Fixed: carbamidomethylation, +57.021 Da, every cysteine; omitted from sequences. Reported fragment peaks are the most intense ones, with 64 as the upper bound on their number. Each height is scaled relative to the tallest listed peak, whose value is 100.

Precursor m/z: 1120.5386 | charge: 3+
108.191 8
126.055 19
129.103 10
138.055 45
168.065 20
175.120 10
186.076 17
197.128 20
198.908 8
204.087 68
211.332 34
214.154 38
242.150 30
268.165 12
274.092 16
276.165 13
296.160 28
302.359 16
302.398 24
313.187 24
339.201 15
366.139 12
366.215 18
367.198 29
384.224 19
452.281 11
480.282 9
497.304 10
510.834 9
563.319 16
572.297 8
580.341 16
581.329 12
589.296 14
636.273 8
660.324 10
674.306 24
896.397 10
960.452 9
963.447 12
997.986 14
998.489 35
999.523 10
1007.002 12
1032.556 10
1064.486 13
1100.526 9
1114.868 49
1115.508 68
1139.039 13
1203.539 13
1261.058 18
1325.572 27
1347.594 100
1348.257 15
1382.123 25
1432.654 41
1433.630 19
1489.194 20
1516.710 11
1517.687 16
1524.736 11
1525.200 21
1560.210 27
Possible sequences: {"QLAALTLEDEEEVKKEADPGETSSEAPSETR": "very likely, 90%"}
Chemical formula: C139H227N37O59
Precursor error: +1.2 ppm
Intensity explained: 41%
Bonds covered: 11 of 30
Neutral mass: 3358.594 Da
Residues whose order the peaks leave open: Q1-L2, T6-D18, P19-E21, S23-E25, P27-E29
Labelled peaks:
y1	175.12
y2	276.17
y5	589.30
y6	660.32
y9	963.45
y10	1064.49
y13	1347.59
y13 2+	674.31
b2	242.15
b3	313.19
b4	384.22
b5	497.30
b18 2+	1007.00
b3-NH3	296.16
b4-H2O	366.22
b4-NH3	367.20
b5-NH3	480.28
b6-H2O	580.34
b6-NH3	581.33
b18-H2O 2+	997.99
b18-NH3 2+	998.49
a2	214.15
prec-NH3 3+	1114.87

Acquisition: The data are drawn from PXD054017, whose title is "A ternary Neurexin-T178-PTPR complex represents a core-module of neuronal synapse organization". Organisms in this study: Mus musculus and Rattus norvegicus. Sample details: material: brain membrane fraction; treatment: none (input membranes); method: Q Exactive HF-X, HCD top25. Protease used: trypsin. How were the ions fragmented? By HCD.